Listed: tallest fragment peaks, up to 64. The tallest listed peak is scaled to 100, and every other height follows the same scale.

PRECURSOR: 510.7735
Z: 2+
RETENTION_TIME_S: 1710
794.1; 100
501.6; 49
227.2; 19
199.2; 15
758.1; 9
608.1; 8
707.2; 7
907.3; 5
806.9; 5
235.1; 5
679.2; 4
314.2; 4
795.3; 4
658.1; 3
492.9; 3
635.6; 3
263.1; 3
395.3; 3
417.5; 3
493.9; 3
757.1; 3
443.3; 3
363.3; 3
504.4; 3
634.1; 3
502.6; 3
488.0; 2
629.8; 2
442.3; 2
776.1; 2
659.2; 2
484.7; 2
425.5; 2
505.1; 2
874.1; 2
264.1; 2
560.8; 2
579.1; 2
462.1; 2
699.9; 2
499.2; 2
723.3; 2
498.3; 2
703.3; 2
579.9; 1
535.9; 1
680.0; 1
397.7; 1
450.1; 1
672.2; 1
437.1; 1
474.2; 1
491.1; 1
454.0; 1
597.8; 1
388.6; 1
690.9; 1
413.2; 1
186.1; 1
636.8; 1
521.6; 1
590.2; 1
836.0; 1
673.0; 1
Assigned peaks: 608.1 y5+, 707.2 y6+, 794.1 y7+, 907.3 y8+, 227.2 b2+, 314.2 b3+, 658.1 b6+, 776.1 y7-H2O+, 199.2 a2+, 501.6 precursor-H2O++
Proposed peptide: ILSVNMTDK
Reliability: 99%
Modifications: none
Calculated monoisotopic mass: 1019.5321 Da
Precursor error: +0.3 ppm
Matched intensity: 64%
Backbone bonds with an ion: 5 of 8
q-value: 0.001
Protein match: Sucrase-isomaltase, intestinal (Mgam, A0A571BF69)
Protein's organism: Mus musculus

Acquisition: The protein sample was treated with trypsin for digestion. Tandem mass spectra were obtained on Orbitrap Fusion Lumos by means of CID fragmentation. Fragment m/z values are accurate only to about 0.5.